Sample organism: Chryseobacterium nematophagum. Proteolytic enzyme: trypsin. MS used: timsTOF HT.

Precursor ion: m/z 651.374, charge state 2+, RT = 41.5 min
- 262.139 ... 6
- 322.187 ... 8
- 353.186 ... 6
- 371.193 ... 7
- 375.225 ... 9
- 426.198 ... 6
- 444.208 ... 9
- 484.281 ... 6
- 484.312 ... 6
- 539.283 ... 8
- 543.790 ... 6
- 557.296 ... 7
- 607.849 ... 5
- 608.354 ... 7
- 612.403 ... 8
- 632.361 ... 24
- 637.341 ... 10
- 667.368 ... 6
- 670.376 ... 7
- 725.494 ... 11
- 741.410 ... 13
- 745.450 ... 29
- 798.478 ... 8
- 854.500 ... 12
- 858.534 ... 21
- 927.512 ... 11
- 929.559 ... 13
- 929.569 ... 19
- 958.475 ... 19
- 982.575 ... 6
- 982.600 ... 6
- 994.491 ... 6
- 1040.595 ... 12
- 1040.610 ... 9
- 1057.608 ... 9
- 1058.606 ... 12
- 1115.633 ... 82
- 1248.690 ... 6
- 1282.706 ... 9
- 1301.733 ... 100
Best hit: SVGEAILKELKN[Deamidated] (0.99)
Modified residues: deamidation on N12 | Bonds covered: 10 of 11 | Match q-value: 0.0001 | Protein's organism: Chryseobacterium nematophagum | Residues the ladder does not order: K11-N12
Fragment assignments:
y2 262.139
internal GEAI 371.193
y3 375.225
b5-H2O 426.198
b5 444.208
internal ILKE 484.312
b6-H2O 539.283
b6 557.296
y11++ 607.849
y11++ isotope 608.354
y5 632.361
b7 670.376
y6 745.450
b8 798.478
y7 858.534
b9 927.512
y8 929.569
b10 1040.595
y9 1058.606
y10 1115.633
p 1301.733